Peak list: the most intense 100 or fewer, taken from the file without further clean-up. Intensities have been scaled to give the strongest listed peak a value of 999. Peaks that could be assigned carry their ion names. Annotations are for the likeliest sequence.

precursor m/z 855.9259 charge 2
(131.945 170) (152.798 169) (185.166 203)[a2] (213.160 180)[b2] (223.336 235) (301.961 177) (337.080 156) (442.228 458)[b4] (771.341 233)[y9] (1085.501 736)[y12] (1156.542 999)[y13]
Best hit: LVNDIASNLGGSGGGHDK [fairly high, 90%]
Modified residues: none; Chemical formula: C70H115N23O27; Monoisotopic mass: 1709.8333 Da; Mass error: +2.3 ppm; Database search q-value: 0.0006; Organism: Nitrososphaera viennensis

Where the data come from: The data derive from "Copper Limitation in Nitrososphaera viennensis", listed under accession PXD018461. Taxonomy: Nitrososphaera viennensis EN76. The sample: strain: EN76; material: cells; treatment: copper limitation (TETA chelator); time: 13 days; extract: TRIzol protein extract. Cleavage enzyme: trypsin. Acquisition was done on Q Exactive Plus. These are deconvoluted peaks, so an ion of higher charge, the precursor included, can appear at its 1+ m/z.